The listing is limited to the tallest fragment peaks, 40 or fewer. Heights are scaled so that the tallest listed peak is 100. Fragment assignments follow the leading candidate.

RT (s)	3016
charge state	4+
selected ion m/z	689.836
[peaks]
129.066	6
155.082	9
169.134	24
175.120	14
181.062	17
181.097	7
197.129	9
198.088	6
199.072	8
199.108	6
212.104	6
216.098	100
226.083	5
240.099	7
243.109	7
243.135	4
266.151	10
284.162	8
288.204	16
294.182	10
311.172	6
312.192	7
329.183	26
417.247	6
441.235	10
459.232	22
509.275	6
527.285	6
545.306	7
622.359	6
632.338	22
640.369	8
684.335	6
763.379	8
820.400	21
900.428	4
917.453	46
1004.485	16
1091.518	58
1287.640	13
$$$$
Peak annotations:
155.082: PG internal
169.134: PV-CO internal
175.120: y1+
181.097: PT-H2O internal
197.129: PV internal
198.088: b2-H2O+
199.072: b2-NH3+
199.108: PT internal
212.104: NP internal
216.098: b2+
243.109: QN internal
243.135: LE internal
266.151: PVS-H2O internal
284.162: PVS internal
288.204: y2+
294.182: LPT-H2O internal
311.172: b3-H2O+
312.192: LPT internal
329.183: b3+
417.247: y3+
441.235: PTLE internal
459.232: y8++
509.275: b5-H2O+
527.285: b5+
545.306: y4+
622.359: b6-H2O+
632.338: y5+
640.369: b6+
763.379: y6+
820.400: y7+
900.428: y8-NH3+
917.453: y8+
1004.485: y9+
1091.518: y10+
1287.640: y12+
Match: SQLPTLEQDGGTQNPVSSPGMSQELR
Match probability: 99%
Mods: none
Elemental formula: C113H186N34O44S
Explained intensity: 93%
Backbone bonds with an ion: 15 of 25
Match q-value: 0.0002
Taxon: Homo sapiens
Precursor neutral mass: 2755.315 Da

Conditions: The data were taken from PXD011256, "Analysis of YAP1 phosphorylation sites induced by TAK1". Sample organism: Homo sapiens. Sample conditions: strain: HEK293T; material: cells; genotype: Flag-YAP with HA-TAK1 overexpression; extract: anti-Flag immunoprecipitate (YAP). Digest: trypsin. Recorded with HCD fragmentation (instrument: LTQ Orbitrap Elite).